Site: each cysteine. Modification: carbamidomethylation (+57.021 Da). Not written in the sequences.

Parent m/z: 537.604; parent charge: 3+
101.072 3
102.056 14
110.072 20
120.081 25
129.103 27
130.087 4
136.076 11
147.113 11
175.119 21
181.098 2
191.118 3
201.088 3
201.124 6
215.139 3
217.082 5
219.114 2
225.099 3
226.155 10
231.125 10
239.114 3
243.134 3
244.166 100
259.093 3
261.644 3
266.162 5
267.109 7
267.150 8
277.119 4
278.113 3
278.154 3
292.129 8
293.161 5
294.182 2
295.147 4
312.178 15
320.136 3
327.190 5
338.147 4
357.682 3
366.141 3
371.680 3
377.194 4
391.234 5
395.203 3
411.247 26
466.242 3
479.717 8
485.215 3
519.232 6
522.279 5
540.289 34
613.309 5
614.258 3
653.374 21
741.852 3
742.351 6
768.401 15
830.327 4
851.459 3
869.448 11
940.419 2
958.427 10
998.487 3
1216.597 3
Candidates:
* KHEAFETDLEVHR 99%
Chemical formula: C70H107N21O23 | Calculated mass: 1609.7849 Da | Share of listed intensity explained: 56% | Bond coverage: 12 of 12 | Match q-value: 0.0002 | From protein: Spectrin alpha chain, non-erythrocytic 1-like (LOC116308157, A0A6P8J9G7) | Protein positions: 1857-1869 | Observed mass: 1609.790 Da
Fragment annotation: 540.289 y4, 411.247 y3, 120.081 imm F, 175.119 y1, 653.374 y5, 110.072 imm H, 312.178 y2, 768.401 y6, 102.056 imm E, 869.448 y7, 958.427 b8, 479.717 b8++, 267.109 int. HE, 742.351 b6, 266.162 b2, 327.190 y5++, 613.309 b5, 522.279 y4-H2O, 217.082 int. TD, 377.194 b3-H2O, 277.119 int. FE, 338.147 int. HEA, 261.644 y4-H2O++, 485.215 int. HEAF, 201.088 int. EA, 998.487 y8, 395.203 b3, 371.680 b6++, 466.242 b4, 320.136 int. HEA-H2O, 741.852 y12++, 1216.597 y10, 191.118 int. AF-CO, 243.134 int. LE, 239.114 int. HE-CO, 215.139 int. LE-CO, 219.114 int. AF, 940.419 b8-H2O

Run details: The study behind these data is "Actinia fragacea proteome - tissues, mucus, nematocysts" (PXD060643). Species of origin: Actinia fragacea. Sample details: extract: SDT buffer protein extract, trypsin digest. Digestion enzyme: trypsin. Mass spectrometer Q Exactive HF, fragmentation HCD.